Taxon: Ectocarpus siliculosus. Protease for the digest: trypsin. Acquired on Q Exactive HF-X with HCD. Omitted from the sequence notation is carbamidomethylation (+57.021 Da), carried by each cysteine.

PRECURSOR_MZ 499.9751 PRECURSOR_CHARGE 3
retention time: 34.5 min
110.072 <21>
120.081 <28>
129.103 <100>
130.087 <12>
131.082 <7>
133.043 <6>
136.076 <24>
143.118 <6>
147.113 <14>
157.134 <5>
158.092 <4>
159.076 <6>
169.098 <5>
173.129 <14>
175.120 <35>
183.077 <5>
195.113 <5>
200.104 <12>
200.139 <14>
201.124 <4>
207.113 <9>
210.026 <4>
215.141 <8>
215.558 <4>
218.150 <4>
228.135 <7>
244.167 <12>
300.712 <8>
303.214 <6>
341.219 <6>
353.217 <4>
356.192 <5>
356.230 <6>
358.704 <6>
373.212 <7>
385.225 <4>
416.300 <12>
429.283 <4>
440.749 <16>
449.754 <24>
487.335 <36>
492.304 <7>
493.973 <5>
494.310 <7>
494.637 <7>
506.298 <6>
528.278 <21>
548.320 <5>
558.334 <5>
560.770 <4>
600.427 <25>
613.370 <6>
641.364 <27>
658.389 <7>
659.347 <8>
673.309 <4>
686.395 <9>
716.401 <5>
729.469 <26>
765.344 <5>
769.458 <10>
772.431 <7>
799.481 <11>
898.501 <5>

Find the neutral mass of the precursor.
Neutral mass: 1496.903 Da; formula: (m/z − 1.00728) × 3.

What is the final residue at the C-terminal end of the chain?
Arginine, written R.

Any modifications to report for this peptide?
No, nothing to report.

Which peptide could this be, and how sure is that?
LREELKEIALKR
Match probability: 0.99

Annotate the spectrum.
y1-NH3 = 158.092, y1 = 175.120, y3-NH3(2+) = 200.139, y4(2+) = 244.167, y5(2+) = 300.712, y2 = 303.214, y6-H2O(2+) = 356.230, b6(2+) = 385.225, y3 = 416.300, y7(2+) = 429.283, b7-H2O(2+) = 440.749, b7(2+) = 449.754, y4 = 487.335, prec-H2O(3+) = 493.973, prec-H2O(3+)+i = 494.310, b8(2+) = 506.298, b4 = 528.278, y5 = 600.427, a5 = 613.370, b5 = 641.364, y6 = 729.469, b6 = 769.458, b7 = 898.501

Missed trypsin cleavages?
Number missed: 3, directly after R2, K6 and K11.

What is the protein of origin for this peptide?
COX assembly mitochondrial protein (Esi_0010_0106, D8LC11), residues 23 to 34.

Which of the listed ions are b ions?
b4, b5, b6, b7 and b8.

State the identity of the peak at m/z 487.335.
m/z 487.335 represents y4, namely the last 4 residues (ALKR), charge 1+.